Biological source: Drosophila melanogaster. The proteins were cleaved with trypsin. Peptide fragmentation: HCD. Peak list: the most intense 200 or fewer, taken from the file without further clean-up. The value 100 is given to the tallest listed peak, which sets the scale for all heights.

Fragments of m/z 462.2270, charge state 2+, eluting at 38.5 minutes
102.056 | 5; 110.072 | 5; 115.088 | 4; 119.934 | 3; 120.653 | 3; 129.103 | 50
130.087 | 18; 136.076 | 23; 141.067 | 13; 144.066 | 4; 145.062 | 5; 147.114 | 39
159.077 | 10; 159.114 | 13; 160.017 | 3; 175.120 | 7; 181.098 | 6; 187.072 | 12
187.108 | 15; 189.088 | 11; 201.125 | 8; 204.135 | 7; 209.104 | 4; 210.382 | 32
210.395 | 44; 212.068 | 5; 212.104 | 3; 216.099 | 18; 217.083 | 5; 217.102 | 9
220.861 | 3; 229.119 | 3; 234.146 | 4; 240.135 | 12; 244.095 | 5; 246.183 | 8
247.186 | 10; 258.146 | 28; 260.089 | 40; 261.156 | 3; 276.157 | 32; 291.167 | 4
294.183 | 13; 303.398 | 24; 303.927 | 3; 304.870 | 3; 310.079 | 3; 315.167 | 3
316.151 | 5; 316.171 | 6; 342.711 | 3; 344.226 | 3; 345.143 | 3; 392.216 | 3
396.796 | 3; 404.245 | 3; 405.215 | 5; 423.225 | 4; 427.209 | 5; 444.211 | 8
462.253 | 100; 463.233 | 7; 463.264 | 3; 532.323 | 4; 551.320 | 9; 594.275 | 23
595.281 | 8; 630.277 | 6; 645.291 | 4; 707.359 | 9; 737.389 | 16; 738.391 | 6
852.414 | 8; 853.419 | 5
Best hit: ADGEKEFK - fairly high
Theoretical neutral mass: 922.4396 Da | Precursor error: -0.2 ppm | Share of listed intensity explained: 28% | Cleavages seen: 7 of 7 | Source protein: Mitochondrial glutamate carrier 2 (GC1, Q9VGF7) | Protein's organism: Drosophila melanogaster | Observed mass: 922.439 Da | Residues the ladder does not order: none
Peak annotations:
* 102.06 = immonium E
* 129.10 = y(1)-H2O
* 130.09 = y(1)-NH3
* 147.11 = y(1)
* 159.08 = a(2)
* 187.07 = b(2)
* 216.10 = a(3)
* 244.10 = b(3)
* 294.18 = y(2)
* 315.17 = internal GEK
* 405.22 = y(3)-H2O
* 423.23 = y(3)
* 444.21 = internal GEKE
* 551.32 = y(4)
* 630.28 = b(6)
* 737.39 = y(6)
* 738.39 = y(6) isotope
* 852.41 = y(7)
* 853.42 = y(7) isotope